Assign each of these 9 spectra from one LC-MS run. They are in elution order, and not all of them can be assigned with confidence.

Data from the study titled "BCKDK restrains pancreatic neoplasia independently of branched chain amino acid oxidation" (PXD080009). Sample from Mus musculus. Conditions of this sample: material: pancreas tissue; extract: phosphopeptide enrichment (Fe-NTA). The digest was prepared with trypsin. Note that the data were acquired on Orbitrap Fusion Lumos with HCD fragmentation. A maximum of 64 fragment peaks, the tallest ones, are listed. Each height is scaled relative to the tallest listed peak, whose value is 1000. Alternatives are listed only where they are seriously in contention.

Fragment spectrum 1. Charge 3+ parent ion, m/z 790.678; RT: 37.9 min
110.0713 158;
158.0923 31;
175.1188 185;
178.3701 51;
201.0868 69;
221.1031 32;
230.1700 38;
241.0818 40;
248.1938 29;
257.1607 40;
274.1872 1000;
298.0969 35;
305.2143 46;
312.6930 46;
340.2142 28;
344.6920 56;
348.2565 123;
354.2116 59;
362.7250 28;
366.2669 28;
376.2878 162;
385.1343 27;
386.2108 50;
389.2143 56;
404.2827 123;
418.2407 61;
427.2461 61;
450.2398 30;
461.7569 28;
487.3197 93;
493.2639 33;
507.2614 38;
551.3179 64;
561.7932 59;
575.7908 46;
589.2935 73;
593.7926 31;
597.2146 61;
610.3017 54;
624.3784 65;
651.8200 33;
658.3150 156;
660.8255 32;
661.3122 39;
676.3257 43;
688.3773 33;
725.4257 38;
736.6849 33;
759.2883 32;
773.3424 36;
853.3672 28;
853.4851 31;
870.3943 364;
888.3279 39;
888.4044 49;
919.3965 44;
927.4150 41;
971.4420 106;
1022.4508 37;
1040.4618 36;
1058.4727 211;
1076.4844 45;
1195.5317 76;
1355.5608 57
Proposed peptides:
1. (+304.21)-VM(+15.99)HTQC(+57.02)HST(+79.97)PDSAEDVR (prob. 45%)
2. (+304.21)-VM(+15.99)HTQC(+57.02)HSTPDS(+79.97)AEDVR (prob. 35%)
3. (+304.21)-VM(+15.99)HT(+79.97)QC(+57.02)HSTPDSAEDVR (prob. 10%)
The doubt is over which residue is modified.
Protein's organism: Mus musculus
Assignments under the best match: imm(H) at 110.07, y_1-NH3 at 158.09, y_1 at 175.12, internal AE at 201.09, y_2-NH3 at 257.16, y_2 at 274.19, internal C(+57.02)H at 298.10, cleaved tag at 305.21, b_3++ at 344.69, a_1 at 376.29, b_4-H2O++ at 386.21, y_3 at 389.21, b_1 at 404.28, b_5-H2O++ at 450.24, b_2-CH4SO at 487.32, b_2 at 551.32, y_5 at 589.29, b_3-CH4SO at 624.38, y_6-H2O at 658.32, y_6 at 676.33, b_3 at 688.38, b_4-CH4SO at 725.43, y_7-H2O at 773.34, b_5-CH4SO at 853.49, y_8-H2O at 870.39, y_8 at 888.40, y_9-H3PO4 at 971.44, y_10-H3PO4 at 1058.47, y_11-H3PO4 at 1195.53, y_12-H3PO4 at 1355.56

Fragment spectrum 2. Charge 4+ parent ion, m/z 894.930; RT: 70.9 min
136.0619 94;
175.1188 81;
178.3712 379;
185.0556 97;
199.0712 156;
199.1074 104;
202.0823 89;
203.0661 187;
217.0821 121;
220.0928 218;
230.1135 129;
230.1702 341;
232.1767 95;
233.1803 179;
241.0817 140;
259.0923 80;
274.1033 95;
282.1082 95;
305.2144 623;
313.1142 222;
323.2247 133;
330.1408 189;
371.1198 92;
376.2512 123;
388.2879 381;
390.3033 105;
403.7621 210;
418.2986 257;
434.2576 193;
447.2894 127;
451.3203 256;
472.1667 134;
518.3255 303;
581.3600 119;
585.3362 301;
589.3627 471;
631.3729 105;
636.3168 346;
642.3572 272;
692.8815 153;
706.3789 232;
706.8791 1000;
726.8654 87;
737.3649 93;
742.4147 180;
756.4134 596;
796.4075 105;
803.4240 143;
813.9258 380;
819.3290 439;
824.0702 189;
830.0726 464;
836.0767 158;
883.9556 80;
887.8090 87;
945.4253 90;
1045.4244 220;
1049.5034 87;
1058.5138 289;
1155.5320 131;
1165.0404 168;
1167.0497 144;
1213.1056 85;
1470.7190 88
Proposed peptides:
1. (+304.21)-ESDTK(+304.21)NEVNGTS(+79.97)EDIK(+304.21)SEGDTQSN (prob. 30%)
2. (+304.21)-ESDTK(+304.21)NEVNGTSEDIK(+304.21)S(+79.97)EGDTQSN (prob. 30%)
3. (+304.21)-ESDTK(+304.21)NEVNGT(+79.97)SEDIK(+304.21)SEGDTQSN (prob. 15%)
4. (+304.21)-ESDTK(+304.21)NEVNGTSEDIK(+304.21)SEGDT(+79.97)QSN (prob. 10%)
The doubt is over which residue is modified.
Protein's organism: Mus musculus
Assignments under the best match: y_2-H2O at 202.08, y_2-NH3 at 203.07, y_2 at 220.09, internal SEG at 274.10, cleaved tag at 305.21, y_3-H2O at 330.14, b_1 at 434.26, b_5++ at 585.34, b_3 at 636.32, b_6++ at 642.36, b_7++ at 706.88, b_4 at 737.36, b_8++ at 756.41, b_11-NH3++ at 883.96, y_19-H3PO4++ at 1155.53

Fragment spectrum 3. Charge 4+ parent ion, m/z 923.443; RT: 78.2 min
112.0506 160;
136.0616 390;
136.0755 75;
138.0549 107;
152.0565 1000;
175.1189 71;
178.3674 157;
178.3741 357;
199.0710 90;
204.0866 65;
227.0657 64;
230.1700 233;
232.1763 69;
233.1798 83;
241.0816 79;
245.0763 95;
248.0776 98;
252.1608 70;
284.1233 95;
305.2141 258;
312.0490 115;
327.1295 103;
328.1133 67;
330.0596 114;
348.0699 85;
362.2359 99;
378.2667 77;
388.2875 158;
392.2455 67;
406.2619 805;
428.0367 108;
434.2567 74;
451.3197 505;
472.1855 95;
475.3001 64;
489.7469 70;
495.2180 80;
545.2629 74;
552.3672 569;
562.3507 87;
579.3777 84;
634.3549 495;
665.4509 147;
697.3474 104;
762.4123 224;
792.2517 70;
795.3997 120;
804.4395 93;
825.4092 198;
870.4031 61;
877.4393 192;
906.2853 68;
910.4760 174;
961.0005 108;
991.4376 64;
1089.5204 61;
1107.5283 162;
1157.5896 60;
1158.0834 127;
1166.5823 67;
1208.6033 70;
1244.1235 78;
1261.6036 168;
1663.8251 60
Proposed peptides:
1. (+304.21)-TPMQDTEAT(+79.97)PGEQTPDRPQSGSGGSELTK(+304.21) (prob. 85%)
Mods: a TMTpro tag on the N-terminus, phosphorylation on T9 and a TMTpro tag on K29; Formula: C137[13C]14H247N38[15N]4O60PS; Theoretical neutral mass: 3689.7377 Da; Bond coverage: 12 of 28; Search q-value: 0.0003; Protein's organism: Mus musculus
Assignments: internal PGE at 284.12, cleaved tag at 305.21, a_1 at 378.27, b_1 at 406.26, y_1 at 451.32, internal PMQD at 472.19, y_2 at 552.37, b_3 at 634.35, y_3 at 665.45, b_4 at 762.41, y_13++ at 804.44, b_5 at 877.44, y_15++ at 910.48, y_16++ at 961.00, b_7-H2O at 1089.52, b_7 at 1107.53, y_20-H2O++ at 1157.59, y_20-NH3++ at 1158.08, y_20++ at 1166.58, b_9-H3PO4 at 1261.60

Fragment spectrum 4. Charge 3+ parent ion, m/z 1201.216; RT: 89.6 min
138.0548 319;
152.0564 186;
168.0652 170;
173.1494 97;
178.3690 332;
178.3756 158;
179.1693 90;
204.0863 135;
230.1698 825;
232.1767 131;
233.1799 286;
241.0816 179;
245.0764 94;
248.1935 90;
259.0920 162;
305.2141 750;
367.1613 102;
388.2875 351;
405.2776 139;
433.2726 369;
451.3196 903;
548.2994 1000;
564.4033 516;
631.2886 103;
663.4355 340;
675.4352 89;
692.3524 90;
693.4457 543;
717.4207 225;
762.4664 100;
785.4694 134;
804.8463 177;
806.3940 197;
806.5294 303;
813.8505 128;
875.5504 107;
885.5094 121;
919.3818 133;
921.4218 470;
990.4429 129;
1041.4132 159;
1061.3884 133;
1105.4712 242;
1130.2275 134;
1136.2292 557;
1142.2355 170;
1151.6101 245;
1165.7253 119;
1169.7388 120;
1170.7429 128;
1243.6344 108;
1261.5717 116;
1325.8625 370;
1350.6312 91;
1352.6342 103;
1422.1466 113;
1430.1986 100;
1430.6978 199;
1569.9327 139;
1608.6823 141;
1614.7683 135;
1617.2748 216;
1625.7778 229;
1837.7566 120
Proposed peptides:
1. (+304.21)-QNGSNDSDRY(+79.97)S(+79.97)DNDEDSK(+304.21)IELK(+304.21) (prob. 40%)
2. (+304.21)-QNGS(+79.97)NDSDRYS(+79.97)DNDEDSK(+304.21)IELK(+304.21) (prob. 20%)
3. (+304.21)-QNGSNDS(+79.97)DRYS(+79.97)DNDEDSK(+304.21)IELK(+304.21) (prob. 15%)
4. (+304.21)-QNGS(+79.97)NDS(+79.97)DRYSDNDEDSK(+304.21)IELK(+304.21) (prob. 10%)
The doubt is over which residue is modified.
Protein's organism: Mus musculus
Assignments under the best match: cleaved tag at 305.21, a_1 at 405.28, b_1 at 433.27, y_1 at 451.32, y_2 at 564.40, b_9-NH3++ at 631.29, y_6++ at 663.44, y_3-H2O at 675.44, y_3 at 693.45, internal SK(+304.21)IE at 762.47, y_8++ at 785.47, y_4 at 806.53, b_7-NH3 at 990.44, b_8-NH3 at 1105.47, b_9-NH3 at 1261.57, y_6 at 1325.86, y_8 at 1569.93

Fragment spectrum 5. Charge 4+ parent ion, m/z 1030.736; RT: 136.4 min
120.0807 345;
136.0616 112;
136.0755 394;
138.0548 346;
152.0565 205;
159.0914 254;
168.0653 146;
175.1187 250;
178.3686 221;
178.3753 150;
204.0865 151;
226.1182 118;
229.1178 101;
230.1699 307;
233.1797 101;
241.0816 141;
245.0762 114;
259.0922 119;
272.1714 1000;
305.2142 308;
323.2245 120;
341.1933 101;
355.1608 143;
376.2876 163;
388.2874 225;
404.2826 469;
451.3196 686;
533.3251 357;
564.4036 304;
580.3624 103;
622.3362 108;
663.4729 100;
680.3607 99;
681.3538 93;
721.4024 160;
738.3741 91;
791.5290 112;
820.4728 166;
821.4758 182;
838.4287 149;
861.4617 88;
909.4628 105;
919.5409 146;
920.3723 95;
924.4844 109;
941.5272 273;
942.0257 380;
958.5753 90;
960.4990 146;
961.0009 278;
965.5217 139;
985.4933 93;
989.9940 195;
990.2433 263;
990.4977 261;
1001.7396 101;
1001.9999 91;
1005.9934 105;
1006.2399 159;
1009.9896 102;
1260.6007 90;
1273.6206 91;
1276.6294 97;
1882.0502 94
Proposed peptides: no reliable match

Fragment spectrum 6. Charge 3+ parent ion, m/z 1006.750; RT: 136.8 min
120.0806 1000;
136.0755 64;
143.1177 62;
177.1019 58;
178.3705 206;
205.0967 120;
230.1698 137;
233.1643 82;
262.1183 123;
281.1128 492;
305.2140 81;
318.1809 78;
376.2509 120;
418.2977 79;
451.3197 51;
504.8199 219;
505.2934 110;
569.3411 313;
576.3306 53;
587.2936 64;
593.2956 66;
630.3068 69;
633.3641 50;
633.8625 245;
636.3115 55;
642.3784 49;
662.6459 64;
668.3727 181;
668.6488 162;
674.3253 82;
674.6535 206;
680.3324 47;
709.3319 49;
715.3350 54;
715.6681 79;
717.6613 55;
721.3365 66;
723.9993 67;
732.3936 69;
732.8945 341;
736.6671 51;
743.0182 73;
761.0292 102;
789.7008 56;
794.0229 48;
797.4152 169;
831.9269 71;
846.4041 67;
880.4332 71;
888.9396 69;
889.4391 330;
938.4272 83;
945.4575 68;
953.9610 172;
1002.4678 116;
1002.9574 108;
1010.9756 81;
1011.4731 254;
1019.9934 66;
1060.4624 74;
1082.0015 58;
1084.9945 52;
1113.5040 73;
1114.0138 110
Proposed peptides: none found

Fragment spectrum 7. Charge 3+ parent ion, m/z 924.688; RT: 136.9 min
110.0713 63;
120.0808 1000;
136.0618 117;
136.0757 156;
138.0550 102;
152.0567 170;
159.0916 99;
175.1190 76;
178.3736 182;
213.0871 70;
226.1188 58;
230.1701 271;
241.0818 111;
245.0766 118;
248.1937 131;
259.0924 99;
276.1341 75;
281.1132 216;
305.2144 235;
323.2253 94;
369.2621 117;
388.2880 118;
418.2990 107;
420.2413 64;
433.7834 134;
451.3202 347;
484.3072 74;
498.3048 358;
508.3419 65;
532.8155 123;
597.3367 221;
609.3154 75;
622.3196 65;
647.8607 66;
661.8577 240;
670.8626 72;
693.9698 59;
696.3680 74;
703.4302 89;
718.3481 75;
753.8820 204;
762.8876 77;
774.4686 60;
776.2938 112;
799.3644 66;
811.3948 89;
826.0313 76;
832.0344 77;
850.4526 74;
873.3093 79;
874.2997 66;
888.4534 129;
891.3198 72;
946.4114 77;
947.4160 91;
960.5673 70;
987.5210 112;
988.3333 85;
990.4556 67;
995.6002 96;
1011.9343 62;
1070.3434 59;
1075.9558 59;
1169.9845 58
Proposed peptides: unidentified

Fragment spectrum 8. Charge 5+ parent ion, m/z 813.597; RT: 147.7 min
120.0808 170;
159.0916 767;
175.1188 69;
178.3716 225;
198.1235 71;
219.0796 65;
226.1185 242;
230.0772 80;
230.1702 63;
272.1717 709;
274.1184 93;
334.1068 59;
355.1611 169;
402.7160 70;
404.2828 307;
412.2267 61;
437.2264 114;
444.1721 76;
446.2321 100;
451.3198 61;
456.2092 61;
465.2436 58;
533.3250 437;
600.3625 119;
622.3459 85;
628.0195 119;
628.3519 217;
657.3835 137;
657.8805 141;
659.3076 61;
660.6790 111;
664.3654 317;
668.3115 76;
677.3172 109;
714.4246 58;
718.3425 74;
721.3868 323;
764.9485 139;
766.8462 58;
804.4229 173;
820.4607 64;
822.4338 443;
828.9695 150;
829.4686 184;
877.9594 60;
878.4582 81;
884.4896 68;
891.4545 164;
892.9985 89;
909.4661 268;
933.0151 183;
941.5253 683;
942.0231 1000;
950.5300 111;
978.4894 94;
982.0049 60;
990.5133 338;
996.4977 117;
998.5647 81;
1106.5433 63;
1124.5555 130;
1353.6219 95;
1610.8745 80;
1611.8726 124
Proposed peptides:
1. (+304.21)-VEMGTSSQNDVDMSWIPQETLNQINK(+304.21)AS(+79.97)PR (prob. 99%)
Mods: a TMTpro tag on the N-terminus, a TMTpro tag on K26 and phosphorylation on S28; Formula: C157[13C]14H278N43[15N]4O60PS2; Theoretical neutral mass: 4062.9677 Da; Bond coverage: 13 of 29; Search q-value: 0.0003; Protein's organism: Mus musculus
Assignments: imm(W) at 159.09, y_1 at 175.12, internal PQ-CO at 198.12, internal MS at 219.08, internal PQ at 226.12, internal ND at 230.08, y_2 at 272.17, internal SW at 274.12, internal DMS at 334.11, internal PQE at 355.16, b_1 at 404.28, y_4-H3PO4 at 412.23, internal NDVD at 444.17, internal PQET at 456.21, b_2 at 533.33, y_8-H3PO4++ at 600.36, y_9-H3PO4++ at 657.38, y_9-H3PO4++ isotope at 657.88, y_14+++ at 660.68, b_3 at 664.37, b_4 at 721.39, b_5-H2O at 804.42, b_5 at 822.43, y_12-H3PO4++ at 828.97, y_12-H3PO4++ isotope at 829.47, y_12++ at 877.96, y_12++ isotope at 878.46, b_6-H2O at 891.45, y_13-H3PO4++ at 893.00, b_6 at 909.47, y_14-H3PO4++ at 941.53, y_14-H3PO4++ isotope at 942.02, b_7-H2O at 978.49, y_14-NH3++ at 982.00, y_14++ at 990.51, b_7 at 996.50, b_8-H2O at 1106.54, b_8 at 1124.56, b_10 at 1353.62

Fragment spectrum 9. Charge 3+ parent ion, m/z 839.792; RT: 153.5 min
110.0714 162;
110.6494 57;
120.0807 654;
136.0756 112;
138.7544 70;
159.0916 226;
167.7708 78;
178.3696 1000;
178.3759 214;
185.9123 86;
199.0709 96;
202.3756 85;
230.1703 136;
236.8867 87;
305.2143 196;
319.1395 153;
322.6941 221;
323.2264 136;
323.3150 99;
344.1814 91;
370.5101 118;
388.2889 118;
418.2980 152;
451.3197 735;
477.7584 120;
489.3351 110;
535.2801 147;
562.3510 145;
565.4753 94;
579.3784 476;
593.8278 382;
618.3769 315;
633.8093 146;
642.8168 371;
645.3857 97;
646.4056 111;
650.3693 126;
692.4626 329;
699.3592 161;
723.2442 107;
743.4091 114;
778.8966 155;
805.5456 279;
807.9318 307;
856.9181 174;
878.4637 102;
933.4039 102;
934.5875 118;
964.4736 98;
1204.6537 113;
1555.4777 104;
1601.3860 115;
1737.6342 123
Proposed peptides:
1. (+304.21)-RNS(+79.97)LVNTDLWEIIQK(+304.21) (prob. 98%)
Mods: a TMTpro tag on the N-terminus, phosphorylation on S3 and a TMTpro tag on K15; Formula: C97[13C]14H184N25[15N]4O34P; Theoretical neutral mass: 2516.3649 Da; Bond coverage: 8 of 14; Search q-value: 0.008; Protein's organism: Mus musculus
Assignments: imm(W) at 159.09, cleaved tag at 305.21, b_3-H3PO4++ at 322.69, y_1 at 451.32, b_5++ at 477.76, y_2-NH3 at 562.35, y_2 at 579.38, b_8-H3PO4++ at 593.83, b_8-H2O++ at 633.81, b_8++ at 642.82, b_9-H3PO4++ at 650.37, y_3 at 692.46, b_9++ at 699.36, b_10-H3PO4++ at 743.41, y_4 at 805.55, b_11-H3PO4++ at 807.93, b_11++ at 856.92, y_5 at 934.59